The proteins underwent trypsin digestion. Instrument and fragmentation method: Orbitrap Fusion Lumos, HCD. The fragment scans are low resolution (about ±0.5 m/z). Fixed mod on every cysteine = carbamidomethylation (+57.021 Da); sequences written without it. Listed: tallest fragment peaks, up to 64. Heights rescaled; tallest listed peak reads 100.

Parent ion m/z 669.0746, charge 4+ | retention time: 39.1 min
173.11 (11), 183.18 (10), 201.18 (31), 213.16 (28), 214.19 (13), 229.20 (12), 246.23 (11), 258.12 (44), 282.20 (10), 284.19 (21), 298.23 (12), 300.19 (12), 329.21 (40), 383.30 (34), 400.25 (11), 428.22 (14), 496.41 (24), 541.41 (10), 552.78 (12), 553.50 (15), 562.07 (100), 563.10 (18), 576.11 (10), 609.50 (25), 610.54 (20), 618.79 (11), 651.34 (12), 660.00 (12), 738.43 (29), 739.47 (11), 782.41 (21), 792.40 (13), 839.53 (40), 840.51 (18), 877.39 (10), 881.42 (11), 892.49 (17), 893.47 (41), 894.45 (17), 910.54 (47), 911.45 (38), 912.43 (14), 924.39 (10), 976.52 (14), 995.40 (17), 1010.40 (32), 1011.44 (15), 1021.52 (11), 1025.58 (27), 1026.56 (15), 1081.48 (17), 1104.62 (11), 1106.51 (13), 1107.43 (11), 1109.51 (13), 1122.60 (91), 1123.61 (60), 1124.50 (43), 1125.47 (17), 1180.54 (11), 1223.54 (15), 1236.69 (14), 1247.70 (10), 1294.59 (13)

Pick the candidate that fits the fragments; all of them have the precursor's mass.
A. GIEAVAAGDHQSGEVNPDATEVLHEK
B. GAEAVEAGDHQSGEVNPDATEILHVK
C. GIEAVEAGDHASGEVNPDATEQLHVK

B (GAEAVEAGDHQSGEVNPDATEILHVK).

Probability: 0.99
Fragment annotation: 246.23 y2 +VK, 383.30 y3 +H, 496.41 y4 +L, 609.50 y5 +I, 738.43 y6 +E, 839.53 y7 +T, 910.54 y8 +A, 1025.58 y9 +D, 1122.60 y10 +P, 562.07 y10²⁺, 1236.69 y11 +N, 258.12 b3 +GAE, 329.21 b4 +A, 428.22 b5 +V, 229.20 y2-NH3, 1104.62 y10-H2O, 400.25 a5, 782.41 b9-H2O or y22³⁺, 739.47 y6+i, 840.51 y7+i, 1026.56 y9+i